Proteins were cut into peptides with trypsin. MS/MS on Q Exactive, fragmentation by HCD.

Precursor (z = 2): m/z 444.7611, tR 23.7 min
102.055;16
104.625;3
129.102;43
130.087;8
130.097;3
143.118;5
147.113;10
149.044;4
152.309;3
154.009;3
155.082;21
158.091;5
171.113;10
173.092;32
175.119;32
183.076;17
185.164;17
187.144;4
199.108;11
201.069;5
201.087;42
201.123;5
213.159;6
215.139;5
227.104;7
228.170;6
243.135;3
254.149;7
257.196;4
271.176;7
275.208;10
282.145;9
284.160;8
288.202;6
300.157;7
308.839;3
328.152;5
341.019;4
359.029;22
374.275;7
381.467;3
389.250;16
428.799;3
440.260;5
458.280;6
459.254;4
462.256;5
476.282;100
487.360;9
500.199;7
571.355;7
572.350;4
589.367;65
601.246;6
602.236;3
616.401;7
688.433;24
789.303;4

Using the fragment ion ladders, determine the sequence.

Precursor neutral mass is 887.508 Da (m/z 444.7611, charge state 2+).

y series, reading in from the C-terminus, initial value water plus a proton (19.018):
y1 175.119: +156.101 = R
y2 288.202: +113.083 = L/I
y3 389.250: +101.048 = T
y4 476.282: +87.032 = S
y5 589.367: +113.085 = L/I
y6 688.433: +99.066 = V
Step from the last y ion to MH+: 200.08 = a gap (could be A + E, in either order)

From the N-terminus, the b series, with one proton (1.007) as its origin:
b2 201.087: +200.080 = a gap (could be A + E, in either order)
b3 300.157: +99.070 = V

Together the steps give [200.080]VLSTLR, with each open stretch written as its mass. Mass does not tell L from I, so L stands for either.

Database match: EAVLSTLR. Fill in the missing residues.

200.080 Da is EA, whose residues add up to 200.080.
Total: 887.508 Da calculated, 887.508 Da from the precursor.

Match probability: 0.99
Fragment assignments: {"476.28": "y4", "589.37": "y5", "201.09": "b2", "173.09": "a2", "175.12": "y1", "688.43": "y6", "185.16": "VL-28 internal", "183.08": "b2-18", "102.06": "a1", "389.25": "y3", "171.11": "AV internal", "282.15": "b3-18", "300.16": "b3", "271.18": "y2-17", "571.36": "y5-18", "288.20": "y2", "213.16": "VL internal", "201.12": "LS internal", "215.14": "TL internal", "158.09": "y1-17", "143.12": "AV-28 internal", "459.25": "y4-17", "187.14": "TL-28 internal"}
Probable second peptide in the scan: TPEASDLELVKK [z=3] - y1 147.11, b2 199.11, y2 275.21, b3 328.15, y3 374.28, y4 487.36, b6 601.25, y5 616.40